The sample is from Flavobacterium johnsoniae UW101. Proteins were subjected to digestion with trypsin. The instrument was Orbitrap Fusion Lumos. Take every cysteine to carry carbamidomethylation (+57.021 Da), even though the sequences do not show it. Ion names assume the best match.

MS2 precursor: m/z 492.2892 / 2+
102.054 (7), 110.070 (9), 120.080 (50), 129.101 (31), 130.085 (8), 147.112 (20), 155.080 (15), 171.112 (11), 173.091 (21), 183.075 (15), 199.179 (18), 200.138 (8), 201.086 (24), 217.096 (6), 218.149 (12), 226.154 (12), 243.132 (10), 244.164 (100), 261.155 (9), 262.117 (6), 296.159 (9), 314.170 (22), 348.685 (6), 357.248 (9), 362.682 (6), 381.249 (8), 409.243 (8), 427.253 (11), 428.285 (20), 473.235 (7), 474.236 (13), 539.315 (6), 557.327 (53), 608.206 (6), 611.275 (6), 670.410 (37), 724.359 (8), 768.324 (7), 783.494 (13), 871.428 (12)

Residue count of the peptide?
Residues: 9.

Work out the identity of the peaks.
147.112 (y1 +K); 244.164 (y2 +P); 357.248 (y3 +L); 428.285 (y4 +A); 557.327 (y5 +E); 670.410 (y6 +I); 783.494 (y7 +L); 201.086 (b2 +EA); 314.170 (b3 +L); 427.253 (b4 +I); 129.101 (y1-H2O); 130.085 (y1-NH3); 226.154 (y2-H2O); 539.315 (y5-H2O); 183.075 (b2-H2O); 296.159 (b3-H2O); 409.243 (b4-H2O); 102.054 (a1); 173.091 (a2); 243.132 (int(IE))

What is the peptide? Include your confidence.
{"EALIEALPK": "99%"}